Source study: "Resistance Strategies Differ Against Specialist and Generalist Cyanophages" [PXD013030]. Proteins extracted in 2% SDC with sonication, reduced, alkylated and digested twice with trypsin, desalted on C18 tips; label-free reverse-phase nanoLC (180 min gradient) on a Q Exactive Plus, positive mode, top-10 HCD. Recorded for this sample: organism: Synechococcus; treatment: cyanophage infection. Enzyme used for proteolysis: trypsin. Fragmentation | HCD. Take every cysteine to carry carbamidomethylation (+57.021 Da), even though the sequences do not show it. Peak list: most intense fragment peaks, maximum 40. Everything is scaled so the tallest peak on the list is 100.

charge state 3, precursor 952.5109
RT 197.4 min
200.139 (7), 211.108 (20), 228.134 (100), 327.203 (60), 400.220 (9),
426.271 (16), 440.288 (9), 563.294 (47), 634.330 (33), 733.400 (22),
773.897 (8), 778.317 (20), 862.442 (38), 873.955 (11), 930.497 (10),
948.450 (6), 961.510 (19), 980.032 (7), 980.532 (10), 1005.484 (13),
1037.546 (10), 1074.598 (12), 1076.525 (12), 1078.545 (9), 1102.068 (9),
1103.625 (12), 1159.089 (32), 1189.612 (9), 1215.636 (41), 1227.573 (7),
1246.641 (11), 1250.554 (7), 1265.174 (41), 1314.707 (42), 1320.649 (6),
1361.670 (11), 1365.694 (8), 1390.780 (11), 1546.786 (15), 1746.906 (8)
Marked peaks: y5 at 563.294; y6 +A at 634.330; y7 +V at 733.400; y8 +E at 862.442; y9 +V at 961.510; y10 +L at 1074.598; y11 +D at 1189.612; y12 +G at 1246.641; y13 +D at 1361.670; y15 +GK at 1546.786; y15²⁺ at 773.897; y17 +SL at 1746.906; y17²⁺ at 873.955; y18²⁺ +L at 930.497; y19²⁺ +V at 980.032; y20²⁺ +D at 1037.546; y21²⁺ +E at 1102.068; y22²⁺ +N at 1159.089; y23²⁺ +L at 1215.636; y24²⁺ +V at 1265.174; y25²⁺ +V at 1314.707; b2 +VQ at 228.134; b3 +V at 327.203; b4 +V at 426.271; b2-NH3 at 211.108; a2 at 200.139; internal QVVL at 440.288; y19²⁺ M+1 at 980.532
Best hit: VQVVLNEDVLSLGKDGDLVEVAPGYAR (99%)
Monoisotopic mass: 2854.5076 Da
Precursor mass error: +1.1 ppm
Share of listed intensity explained: 85%
Observed mass: 2854.511 Da
Residues whose order the peaks leave open: V1-Q2, S11-L12, G13-K14, P23-R27